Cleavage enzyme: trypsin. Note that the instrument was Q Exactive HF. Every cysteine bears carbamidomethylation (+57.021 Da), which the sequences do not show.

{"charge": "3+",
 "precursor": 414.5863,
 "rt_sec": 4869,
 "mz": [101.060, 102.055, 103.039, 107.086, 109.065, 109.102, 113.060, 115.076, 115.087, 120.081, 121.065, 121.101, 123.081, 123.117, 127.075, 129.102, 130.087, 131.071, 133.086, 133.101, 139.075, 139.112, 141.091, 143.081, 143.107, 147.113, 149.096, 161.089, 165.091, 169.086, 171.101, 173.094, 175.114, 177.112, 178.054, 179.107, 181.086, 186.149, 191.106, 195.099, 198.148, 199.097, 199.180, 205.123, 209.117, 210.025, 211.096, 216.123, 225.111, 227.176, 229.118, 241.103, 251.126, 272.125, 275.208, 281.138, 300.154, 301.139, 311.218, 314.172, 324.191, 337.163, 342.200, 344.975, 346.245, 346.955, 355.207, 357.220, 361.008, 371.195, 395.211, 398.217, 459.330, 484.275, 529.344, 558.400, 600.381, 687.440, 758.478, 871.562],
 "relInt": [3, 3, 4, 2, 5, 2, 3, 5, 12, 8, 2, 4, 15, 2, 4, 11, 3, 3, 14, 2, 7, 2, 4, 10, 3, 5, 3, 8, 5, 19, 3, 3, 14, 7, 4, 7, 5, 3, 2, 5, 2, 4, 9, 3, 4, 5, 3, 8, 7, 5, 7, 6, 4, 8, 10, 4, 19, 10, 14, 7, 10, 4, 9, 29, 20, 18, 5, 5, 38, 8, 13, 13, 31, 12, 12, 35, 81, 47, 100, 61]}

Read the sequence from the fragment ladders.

The precursor has m/z 414.5863 and charge 3+, which gives a neutral mass of 1240.737 Da.

In the y series, reading runs from the C-terminus and begins at water plus a proton (19.018):
y1 147.113: +128.095 = K
y2 275.208: +128.095 = K
y3 346.245: +71.037 = A
y4 459.330: +113.085 = L/I
y5 558.400: +99.070 = V
y6 687.440: +129.040 = E
y7 758.478: +71.038 = A
y8 871.562: +113.084 = L/I
Difference between MH+ and the last y ion: 370.18 = an unread stretch

Beginning at a proton (1.007), read the b ions from the N-terminus:
b2 143.081: +142.074 = tentatively A + A
b3 272.125: +129.044 = E
b4 371.195: +99.070 = V
b5 484.275: +113.080 = L/I

From these steps alone: [gap 142.074]EVLAEVLAKK. L = Leu or Ile.

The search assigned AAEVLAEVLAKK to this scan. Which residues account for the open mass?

- AA: calculated 142.074, observed 142.074
The peptide's calculated mass is 1240.739 Da.

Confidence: confident
Marked peaks: Imm-E = 102.055, a2 = 115.087, y1-H2O = 129.102, y1-NH3 = 130.087, b2 = 143.081, y1 = 147.113, b3 = 272.125, y2 = 275.208, AEV internal = 300.154, LAE internal = 314.172, EVL-H2O internal = 324.191, EVL internal = 342.200, y3 = 346.245, b4 = 371.195, y4 = 459.330, b5 = 484.275, y5 = 558.400, y6 = 687.440, y7 = 758.478, y8 = 871.562